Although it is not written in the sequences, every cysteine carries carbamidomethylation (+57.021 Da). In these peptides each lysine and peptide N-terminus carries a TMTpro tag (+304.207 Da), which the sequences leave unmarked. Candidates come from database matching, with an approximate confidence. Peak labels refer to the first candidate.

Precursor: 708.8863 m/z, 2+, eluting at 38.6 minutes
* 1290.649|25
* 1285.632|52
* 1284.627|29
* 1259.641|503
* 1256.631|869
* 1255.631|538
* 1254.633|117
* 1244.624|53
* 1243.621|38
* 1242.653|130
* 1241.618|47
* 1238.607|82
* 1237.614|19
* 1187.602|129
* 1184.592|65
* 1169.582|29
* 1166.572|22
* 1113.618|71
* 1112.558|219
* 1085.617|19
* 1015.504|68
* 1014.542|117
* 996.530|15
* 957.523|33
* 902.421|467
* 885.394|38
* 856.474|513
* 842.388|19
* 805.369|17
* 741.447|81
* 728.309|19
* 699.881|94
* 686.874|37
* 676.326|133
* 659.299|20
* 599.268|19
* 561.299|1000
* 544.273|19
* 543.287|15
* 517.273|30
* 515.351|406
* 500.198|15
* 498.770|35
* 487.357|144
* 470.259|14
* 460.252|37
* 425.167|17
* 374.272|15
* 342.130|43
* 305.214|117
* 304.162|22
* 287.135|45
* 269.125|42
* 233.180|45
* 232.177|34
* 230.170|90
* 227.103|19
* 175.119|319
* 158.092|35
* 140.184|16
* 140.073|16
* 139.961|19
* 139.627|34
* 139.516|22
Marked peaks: 175.119 [y1], 304.162 [y2], 460.252 [y4], 561.299 [y5], 676.326 [y6], 805.369 [y7], 902.421 [y8], 1015.504 [y9], 515.351 [b2], 741.447 [b4], 856.474 [b5], 957.523 [b6], 1014.542 [b7], 1113.618 [b8], 1242.653 [b9], 158.092 [y1-NH3], 287.135 [y2-NH3], 543.287 [y5-H2O], 544.273 [y5-NH3], 659.299 [y6-NH3], 885.394 [y8-NH3], 996.530 [b7-H2O], 374.272 [a1], 487.357 [a2], 1085.617 [a8], 699.881 [p-H2O^2], 227.103 [internal PE], 342.130 [internal PED], 500.198 [internal PEDTG], 599.268 [internal PEDTGV], 305.214 [cleaved tag]
Possible identities:
1. PLPEDTGVER [confident, 99%]
Chemical formula: C55[13C]7H102N14[15N]2O21
Monoisotopic mass: 1415.7581 Da
Mass error: -0.0 ppm
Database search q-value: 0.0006
Protein: Caytaxin (Atcay, Q8BHE3)
Residues: 27-36
Order not fixed by the main ion series: none

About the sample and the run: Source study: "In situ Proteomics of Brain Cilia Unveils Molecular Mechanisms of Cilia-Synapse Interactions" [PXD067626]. The sample was taken from Mus musculus. The sample: extract: streptavidin-enriched biotinylated proteins; fraction: fraction 1. Enzyme: trypsin. The data were collected using HCD fragmentation.